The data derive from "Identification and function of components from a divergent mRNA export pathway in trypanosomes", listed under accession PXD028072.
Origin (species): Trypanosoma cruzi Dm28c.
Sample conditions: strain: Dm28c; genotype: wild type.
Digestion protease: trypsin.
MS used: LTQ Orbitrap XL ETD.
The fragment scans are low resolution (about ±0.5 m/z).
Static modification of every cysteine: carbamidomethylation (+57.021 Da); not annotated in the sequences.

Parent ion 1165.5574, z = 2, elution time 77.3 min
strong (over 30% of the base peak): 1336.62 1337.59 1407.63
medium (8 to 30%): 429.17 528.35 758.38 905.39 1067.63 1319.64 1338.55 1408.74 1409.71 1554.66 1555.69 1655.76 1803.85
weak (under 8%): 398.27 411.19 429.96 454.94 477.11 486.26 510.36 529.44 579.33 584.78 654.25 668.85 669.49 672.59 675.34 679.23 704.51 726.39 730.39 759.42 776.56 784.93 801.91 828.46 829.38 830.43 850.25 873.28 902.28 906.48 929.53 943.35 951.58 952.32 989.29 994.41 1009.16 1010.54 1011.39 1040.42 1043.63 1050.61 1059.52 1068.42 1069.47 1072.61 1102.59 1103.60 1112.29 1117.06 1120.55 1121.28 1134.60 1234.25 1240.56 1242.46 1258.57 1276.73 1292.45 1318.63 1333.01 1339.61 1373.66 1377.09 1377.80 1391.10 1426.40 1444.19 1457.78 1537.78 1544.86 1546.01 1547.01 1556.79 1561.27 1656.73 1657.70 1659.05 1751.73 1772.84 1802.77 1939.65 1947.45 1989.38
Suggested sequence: (ac)-SLADVFTFAPATGHFFSTSER
Certainty: confident
Modifications: acetylation on the N-terminus
Error: -0.5 ppm
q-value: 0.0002
Source protein: Radial spoke head protein 9 homolog (TCDM_01558, V5B8M6)
Location: 2-22
Taxon: Trypanosoma cruzi
Order not fixed by the main ion series: S1-D4, P10-T12, S17-R21
Peaks accounted for:
| m/z | ion |
|---|---|
| 411.19 | b4-H2O |
| 429.17 | b4 |
| 510.36 | b5-H2O |
| 528.35 | b5 |
| 529.44 | b5 isotope |
| 579.33 | y5 |
| 668.85 | y12^2+ |
| 675.34 | b6 |
| 704.51 | y13^2+ |
| 726.39 | y6 |
| 758.38 | b7-H2O |
| 759.42 | b7-H2O isotope |
| 828.46 | y15^2+ |
| 873.28 | y7 |
| 905.39 | b8-H2O |
| 906.48 | b8-H2O isotope |
| 951.58 | y17^2+ |
| 994.41 | b9 |
| 1010.54 | y8 |
| 1011.39 | y8 isotope |
| 1067.63 | y9 |
| 1318.63 | y12-H2O |
| 1319.64 | y12-NH3 |
| 1336.62 | y12 |
| 1337.59 | y12 isotope |
| 1407.63 | y13 |
| 1408.74 | y13 isotope |
| 1457.78 | b14 |
| 1554.66 | y14 |
| 1655.76 | y15 |
| 1656.73 | y15 isotope |
| 1751.73 | b16 |
| 1802.77 | y16 |